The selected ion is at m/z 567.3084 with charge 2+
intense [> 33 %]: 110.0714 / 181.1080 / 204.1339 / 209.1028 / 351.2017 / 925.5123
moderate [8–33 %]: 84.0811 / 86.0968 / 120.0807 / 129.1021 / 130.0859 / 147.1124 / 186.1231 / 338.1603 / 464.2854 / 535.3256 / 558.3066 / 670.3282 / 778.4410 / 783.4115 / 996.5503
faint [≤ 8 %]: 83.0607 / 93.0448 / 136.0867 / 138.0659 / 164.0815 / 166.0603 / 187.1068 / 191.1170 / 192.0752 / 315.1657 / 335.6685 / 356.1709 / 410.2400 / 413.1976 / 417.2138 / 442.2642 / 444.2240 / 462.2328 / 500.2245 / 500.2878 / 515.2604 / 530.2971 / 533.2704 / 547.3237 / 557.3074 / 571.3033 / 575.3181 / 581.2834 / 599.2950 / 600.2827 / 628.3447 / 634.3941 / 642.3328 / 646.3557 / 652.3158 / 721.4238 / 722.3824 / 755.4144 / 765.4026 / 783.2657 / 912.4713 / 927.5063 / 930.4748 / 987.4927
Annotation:
y1 +K	147.1124
y2 +G	204.1339
y3 +F	351.2017
y4 +L	464.2854
y5 +A	535.3256
y6 +V	634.3941
y7 +S	721.4238
y8 +G	778.4410
y9 +F	925.5123
y10 +A	996.5503
b2 +HA	209.1028
b3 +F	356.1709
b5 +GS	500.2245
b6 +V	599.2950
b7 +A	670.3282
b7^2	335.6685
b8 +L	783.4115
b9 +F	930.4748
y1-18	129.1021
y1-17	130.0859
y2-18	186.1231
y2-17	187.1068
b3-18	338.1603
b6-18	581.2834
b7-18	652.3158
b8-18	765.4026
b9-18	912.4713
a2	181.1080
a7	642.3328
a8	755.4144
p-18^2	558.3066
internal-GSVA	315.1657
K-17 immonium	84.0811
L/I immonium	86.0968
H immonium	110.0714
F immonium	120.0807
Top hit: HAFGSVALFGK, firm, 99%
PTMs: none
Elemental formula: C54H80N14O13
Monoisotopic mass: 1132.6029 Da
Precursor mass error: -0.6 ppm
Bond coverage: 10 of 10
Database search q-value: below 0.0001
Organism: Nezara viridula
Neutral mass: 1132.602 Da

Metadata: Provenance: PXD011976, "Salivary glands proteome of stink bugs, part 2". The material is from Nezara viridula. Sample conditions: material: salivary glands; sex and stage: mature female; extract: soluble protein extract, trypsin digest. The digesting enzyme was trypsin. Instrument of acquisition: Q Exactive Plus.